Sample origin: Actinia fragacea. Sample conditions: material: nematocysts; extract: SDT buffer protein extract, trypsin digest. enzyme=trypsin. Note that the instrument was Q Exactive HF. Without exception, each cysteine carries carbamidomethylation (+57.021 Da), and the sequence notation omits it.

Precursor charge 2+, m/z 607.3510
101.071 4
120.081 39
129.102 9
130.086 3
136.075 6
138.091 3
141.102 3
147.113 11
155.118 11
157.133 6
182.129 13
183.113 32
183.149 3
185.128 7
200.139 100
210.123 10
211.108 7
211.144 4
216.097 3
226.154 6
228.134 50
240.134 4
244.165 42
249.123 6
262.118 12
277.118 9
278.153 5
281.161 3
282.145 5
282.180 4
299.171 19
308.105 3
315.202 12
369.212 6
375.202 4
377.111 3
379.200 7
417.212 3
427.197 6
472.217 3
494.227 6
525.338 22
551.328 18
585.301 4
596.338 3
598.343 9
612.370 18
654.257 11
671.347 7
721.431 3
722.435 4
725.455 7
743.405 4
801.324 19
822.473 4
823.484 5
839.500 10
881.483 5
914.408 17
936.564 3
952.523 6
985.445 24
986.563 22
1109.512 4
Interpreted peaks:
101.071: a1
120.081: F immonium
129.102: y1-H2O
130.086: y1-NH3
147.113: y1
157.133: int(LA-CO)
183.149: int(PL-CO)
185.128: int(LA)
200.139: a2
210.123: b2-H2O
211.108: b2-NH3
211.144: int(PL)
226.154: y2-H2O
228.134: b2
244.165: y2
262.118: int(FN)
282.180: int(PLA)
315.202: y3
369.212: int(SPLA)
375.202: b3
472.217: b4-NH3
525.338: y5
585.301: b5-NH3
598.343: parent-H2O++
612.370: y6
671.347: b6-H2O
725.455: y7
822.473: y8-NH3
839.500: y8
881.483: b8-H2O
952.523: b9-H2O
986.563: y9
Potential peptides:
1) QVFNLSPLAPK, confident
PTMs: none
Calculated monoisotopic mass: 1212.6867 Da
Precursor mass error: +0.6 ppm
Bonds covered: 8 of 10
Protein: Uncharacterized protein LOC116288635 (LOC116288635, A0A6P8H4P1)
Residues: 52-62
Neutral mass: 1212.687 Da
Order not fixed by the main ion series: Q1-V2, P7-L8
Further peaks fit a co-eluting peptide: NLALFCDTMK (2+, m/z 606.79): y2 278.153, b3 299.171, y3 379.200, y4 494.227, y5 654.257, y6 801.324, y7 914.408, y8 985.445